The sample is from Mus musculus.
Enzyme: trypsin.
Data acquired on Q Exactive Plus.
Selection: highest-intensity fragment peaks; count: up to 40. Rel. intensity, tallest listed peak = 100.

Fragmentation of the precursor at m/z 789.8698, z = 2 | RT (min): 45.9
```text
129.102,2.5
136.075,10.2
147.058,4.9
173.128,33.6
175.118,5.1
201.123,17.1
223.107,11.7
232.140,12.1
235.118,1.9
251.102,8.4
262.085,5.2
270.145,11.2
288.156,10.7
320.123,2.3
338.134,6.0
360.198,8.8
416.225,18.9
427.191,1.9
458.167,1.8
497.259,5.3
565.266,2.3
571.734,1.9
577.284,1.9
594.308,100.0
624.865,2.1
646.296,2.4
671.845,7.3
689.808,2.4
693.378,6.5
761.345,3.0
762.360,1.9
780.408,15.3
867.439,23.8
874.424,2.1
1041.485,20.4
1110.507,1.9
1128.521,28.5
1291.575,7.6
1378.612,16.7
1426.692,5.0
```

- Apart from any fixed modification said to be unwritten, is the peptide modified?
  Yes, the peptide carries propionamide on C6.

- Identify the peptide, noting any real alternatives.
  SISYSC[+71.0371]SSVPHQGR
P(correct): 0.90

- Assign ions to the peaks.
  - 175.12: y1
- 232.14: y2
- 360.20: y3
- 497.26: y4
- 594.31: y5
- 693.38: y6
- 780.41: y7
- 867.44: y8
- 1041.49: y9
- 1128.52: y10
- 1291.58: y11
- 646.30: y11^2
- 1378.61: y12
- 689.81: y12^2
- 201.12: b2
- 288.16: b3
- 577.28: y5-17
- 1110.51: y10-18
- 270.15: b3-18
- 173.13: a2
- 223.11: int SY-28
- 235.12: int PH
- 251.10: int SY
- 262.09: int SC[+71.0371]
- 320.12: int SYS-18
- 338.13: int SYS
- 136.08: imm. Y